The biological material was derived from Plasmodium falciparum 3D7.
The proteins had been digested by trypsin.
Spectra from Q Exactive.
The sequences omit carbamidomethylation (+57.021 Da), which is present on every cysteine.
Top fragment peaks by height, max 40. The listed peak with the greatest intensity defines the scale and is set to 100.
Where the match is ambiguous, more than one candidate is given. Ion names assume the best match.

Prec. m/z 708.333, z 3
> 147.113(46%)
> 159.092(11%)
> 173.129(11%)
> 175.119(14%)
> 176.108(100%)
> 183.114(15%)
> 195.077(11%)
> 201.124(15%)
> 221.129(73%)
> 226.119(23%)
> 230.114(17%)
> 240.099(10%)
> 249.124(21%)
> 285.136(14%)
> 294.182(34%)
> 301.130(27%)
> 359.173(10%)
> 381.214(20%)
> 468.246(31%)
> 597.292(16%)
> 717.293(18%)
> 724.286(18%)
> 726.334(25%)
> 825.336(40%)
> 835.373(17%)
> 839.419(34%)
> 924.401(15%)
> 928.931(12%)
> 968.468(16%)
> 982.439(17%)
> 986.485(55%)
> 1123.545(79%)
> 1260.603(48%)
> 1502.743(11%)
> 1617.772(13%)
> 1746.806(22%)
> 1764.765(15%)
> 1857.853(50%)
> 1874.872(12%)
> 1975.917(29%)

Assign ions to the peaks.
  147.113 y1
  294.182 y2
  381.214 y3
  468.246 y4
  597.292 y5
  726.334 y6
  839.419 y7
  986.485 y8
  1123.545 y9
  1260.603 y10
  1502.743 y12
  1617.772 y13
  1746.806 y14
  1874.872 y15
  1975.917 y16
  249.124 b2
  968.468 y8-H2O
  1857.853 y15-NH3
  928.931 y15-H2O++
  359.173 b3-H2O
  982.439 b8-H2O
  221.129 a2
  230.114 int. TQ
  285.136 int. HF

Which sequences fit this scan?
  FTQEDNKHHFLEESSFK, probability 99%

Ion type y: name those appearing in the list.
y1, y2, y3, y4, y5, y6, y7, y8, y9, y10, y12, y13, y14, y15 and y16.

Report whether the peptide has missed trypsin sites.
1 skipped, after K7.

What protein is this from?
KRR1 small subunit processome component (PF3D7_0208200, O96169), residues 34 to 50.